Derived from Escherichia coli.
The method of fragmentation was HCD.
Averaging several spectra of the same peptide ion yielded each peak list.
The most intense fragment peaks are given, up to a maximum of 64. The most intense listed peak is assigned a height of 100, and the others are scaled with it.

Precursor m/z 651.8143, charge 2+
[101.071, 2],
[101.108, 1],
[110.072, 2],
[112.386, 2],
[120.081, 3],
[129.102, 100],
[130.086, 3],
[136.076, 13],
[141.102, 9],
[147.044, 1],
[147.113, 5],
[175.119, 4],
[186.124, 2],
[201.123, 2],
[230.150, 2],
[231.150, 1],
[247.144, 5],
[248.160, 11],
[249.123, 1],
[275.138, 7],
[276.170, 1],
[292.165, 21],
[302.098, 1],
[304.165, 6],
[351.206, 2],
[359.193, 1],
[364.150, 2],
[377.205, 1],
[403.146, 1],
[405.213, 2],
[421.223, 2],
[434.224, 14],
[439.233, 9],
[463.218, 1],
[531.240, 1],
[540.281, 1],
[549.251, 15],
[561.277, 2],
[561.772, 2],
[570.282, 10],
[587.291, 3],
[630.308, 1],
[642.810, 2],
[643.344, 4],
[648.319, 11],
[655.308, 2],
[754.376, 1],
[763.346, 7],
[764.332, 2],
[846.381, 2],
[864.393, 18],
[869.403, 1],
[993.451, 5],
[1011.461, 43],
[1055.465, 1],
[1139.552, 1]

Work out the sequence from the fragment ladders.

Charge 2+ and m/z 651.8143 put the neutral mass of the precursor at 1301.614 Da.

From the C-terminus, the y series, with water plus one proton (19.018) as its origin:
y1 147.113: +128.095 = K
y2 248.160: +101.047 = T
y3 377.205: +129.045 = E
y4 434.224: +57.019 = G
y5 549.251: +115.027 = a mass that would fit D
y6 648.319: +99.068 = V
y7 763.346: +115.027 = D
y8 864.393: +101.047 = T
y9 1011.461: +147.068 = F
y10 1139.552: +128.091 = K
Beyond the last y ion, up to the whole peptide (MH+): 163.07 = Y

b ladder from the N-terminus, baseline proton = 1.007:
b2 292.165: +291.158 = a gap, perhaps K + Y
b3 439.233: +147.068 = F
b4 540.281: +101.048 = T
b5 655.308: +115.027 = D
b6 754.376: +99.068 = V
b7 869.403: +115.027 = a mass that would fit D
b(n) 1055.465: +186.062 = a gap, perhaps W, or A + D, or E + G
Remainder from the last b ion to MH+ minus water: 229.15 = a gap, perhaps K + T

From these steps alone: YKFTDV(115.027 Da)GETK.

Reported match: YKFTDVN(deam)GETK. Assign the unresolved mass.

N(deam) weighs 115.027, for the gap of 115.027.
Peptide mass: 1301.614 Da (calculated).

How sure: 99%
Annotated peaks: 147.113 -> y1, 248.160 -> y2, 377.205 -> y3, 434.224 -> y4, 549.251 -> y5, 648.319 -> y6, 763.346 -> y7, 864.393 -> y8, 1011.461 -> y9, 1139.552 -> y10, 570.282 -> y10++, 292.165 -> b2, 439.233 -> b3, 540.281 -> b4, 655.308 -> b5, 754.376 -> b6, 869.403 -> b7, 1055.465 -> b9, 129.102 -> y1-H2O, 130.086 -> y1-NH3, 230.150 -> y2-H2O, 359.193 -> y3-H2O, 531.240 -> y5-H2O, 630.308 -> y6-H2O, 846.381 -> y8-H2O, 993.451 -> y9-H2O, 561.277 -> y10-H2O++, 561.772 -> y10-NH3++, 421.223 -> b3-H2O, 642.810 -> prec-H2O++, 249.123 -> FT internal, 276.170 -> KF internal, 302.098 -> N(deam)GE internal, 364.150 -> FTD internal, 403.146 -> N(deam)GET internal, 463.218 -> FTDV internal, 101.108 -> imm K, 120.081 -> imm F, 136.076 -> imm Y